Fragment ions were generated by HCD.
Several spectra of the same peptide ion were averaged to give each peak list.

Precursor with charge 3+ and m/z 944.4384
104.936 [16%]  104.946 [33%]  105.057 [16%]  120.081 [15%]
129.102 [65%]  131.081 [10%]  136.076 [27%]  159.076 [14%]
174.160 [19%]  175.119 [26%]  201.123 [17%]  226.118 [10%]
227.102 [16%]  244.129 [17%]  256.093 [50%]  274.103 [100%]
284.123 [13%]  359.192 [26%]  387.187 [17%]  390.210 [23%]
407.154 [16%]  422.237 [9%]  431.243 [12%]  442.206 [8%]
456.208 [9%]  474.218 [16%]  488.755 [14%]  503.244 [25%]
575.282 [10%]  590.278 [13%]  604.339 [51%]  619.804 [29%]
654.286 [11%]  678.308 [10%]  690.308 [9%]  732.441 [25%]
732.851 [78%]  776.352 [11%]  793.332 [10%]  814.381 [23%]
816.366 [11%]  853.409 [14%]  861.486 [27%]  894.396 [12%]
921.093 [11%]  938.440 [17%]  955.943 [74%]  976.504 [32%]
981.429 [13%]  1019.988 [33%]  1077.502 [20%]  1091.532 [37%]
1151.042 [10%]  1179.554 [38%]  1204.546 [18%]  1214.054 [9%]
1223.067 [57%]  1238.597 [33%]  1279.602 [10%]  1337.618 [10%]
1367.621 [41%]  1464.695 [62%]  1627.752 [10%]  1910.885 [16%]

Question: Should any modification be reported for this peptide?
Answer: No, none.

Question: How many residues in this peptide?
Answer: A total of 25 residues.

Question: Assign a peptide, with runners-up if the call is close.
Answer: ASDLSGFDKPGEYPEFDDEKTLSQR, probability 0.99

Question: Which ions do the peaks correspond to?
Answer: 175.119 = y1, 390.210 = y3, 604.339 = y5, 732.441 = y6, 861.486 = y7, 431.243 = y7^2, 976.504 = y8, 488.755 = y8^2, 1091.532 = y9, 1238.597 = y10, 619.804 = y10^2, 1627.752 = y13, 814.381 = y13^2, 1910.885 = y16, 955.943 = y16^2, 1019.988 = y17^2, 1077.502 = y18^2, 1151.042 = y19^2, 1179.554 = y20^2, 1223.067 = y21^2, 1279.602 = y22^2, 853.409 = y22^3, 159.076 = b2, 274.103 = b3, 387.187 = b4, 474.218 = b5, 678.308 = b7, 793.332 = b8, 1204.546 = b12, 1367.621 = b13, 422.237 = y7-H2O^2, 1214.054 = y21-H2O^2, 256.093 = b3-H2O, 456.208 = b5-H2O, 131.081 = a2, 359.192 = a4, 938.440 = precursor-H2O^3, 201.123 = internal LS, 227.102 = internal PE, 244.129 = internal DK, 284.123 = internal PGE, 407.154 = internal SGFD, 120.081 = imm. F, 136.076 = imm. Y